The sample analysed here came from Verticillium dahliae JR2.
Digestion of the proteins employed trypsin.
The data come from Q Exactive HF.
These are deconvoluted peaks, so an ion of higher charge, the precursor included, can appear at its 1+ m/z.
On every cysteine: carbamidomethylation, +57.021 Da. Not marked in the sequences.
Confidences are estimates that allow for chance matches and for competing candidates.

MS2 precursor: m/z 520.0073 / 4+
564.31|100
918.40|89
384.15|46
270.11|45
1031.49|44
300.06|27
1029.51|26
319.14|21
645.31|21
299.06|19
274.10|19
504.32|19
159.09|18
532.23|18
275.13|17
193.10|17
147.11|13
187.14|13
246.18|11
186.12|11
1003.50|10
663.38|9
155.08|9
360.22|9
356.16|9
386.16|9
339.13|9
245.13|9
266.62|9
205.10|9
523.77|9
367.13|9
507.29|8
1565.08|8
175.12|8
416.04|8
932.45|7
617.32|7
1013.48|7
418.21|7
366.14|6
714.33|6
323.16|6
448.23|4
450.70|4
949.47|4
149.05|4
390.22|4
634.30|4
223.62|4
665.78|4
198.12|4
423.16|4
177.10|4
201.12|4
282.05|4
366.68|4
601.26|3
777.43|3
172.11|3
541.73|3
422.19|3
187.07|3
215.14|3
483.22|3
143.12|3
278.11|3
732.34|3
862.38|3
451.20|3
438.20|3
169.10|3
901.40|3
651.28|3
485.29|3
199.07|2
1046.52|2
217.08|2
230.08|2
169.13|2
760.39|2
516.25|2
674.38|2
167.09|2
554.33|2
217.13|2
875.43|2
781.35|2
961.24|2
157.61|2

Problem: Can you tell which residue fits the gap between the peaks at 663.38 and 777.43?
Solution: A gap of 114.05 fits asparagine (N), residue mass 114.04.

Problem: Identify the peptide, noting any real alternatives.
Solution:
1. HHEQLSEGLPGDNVGFNVK, probability 99%

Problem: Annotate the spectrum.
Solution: {"147.11": "y1", "246.18": "y2", "360.22": "y3", "507.29": "y4", "564.31": "y5", "663.38": "y6", "777.43": "y7", "949.47": "y9", "1046.52": "y10", "523.77": "y10^2", "275.13": "b2", "532.23": "b4", "266.62": "b4^2", "645.31": "b5", "323.16": "b5^2", "732.34": "b6", "366.68": "b6^2", "918.40": "b8", "1031.49": "b9", "516.25": "b9^2", "760.39": "y7-NH3", "875.43": "y8-NH3", "932.45": "y9-NH3", "1029.51": "y10-NH3", "386.16": "b3-H2O", "714.33": "b6-H2O", "422.19": "b7-H2O^2", "450.70": "b8-H2O^2", "451.20": "b8-NH3^2", "1013.48": "b9-H2O", "617.32": "a5", "1003.50": "a9", "155.08": "int PG", "177.10": "int GF-CO", "187.07": "int EG", "199.07": "int SE-H2O", "201.12": "int LS", "205.10": "int GF", "217.08": "int SE", "270.11": "int PGD", "274.10": "int SEG", "319.14": "int GFN", "384.15": "int PGDN", "418.21": "int NVGF", "483.22": "int PGDNV"}

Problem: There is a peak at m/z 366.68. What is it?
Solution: The peak at m/z 366.68 is b6^2: the first 6 residues (HHEQLS), charge 2+.

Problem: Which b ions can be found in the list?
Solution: b2, b4, b5, b6, b8 and b9.

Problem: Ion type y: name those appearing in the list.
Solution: y1, y2, y3, y4, y5, y6, y7, y9 and y10.

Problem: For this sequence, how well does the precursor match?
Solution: theoretical_mz=520.0079; error=-1.1 ppm.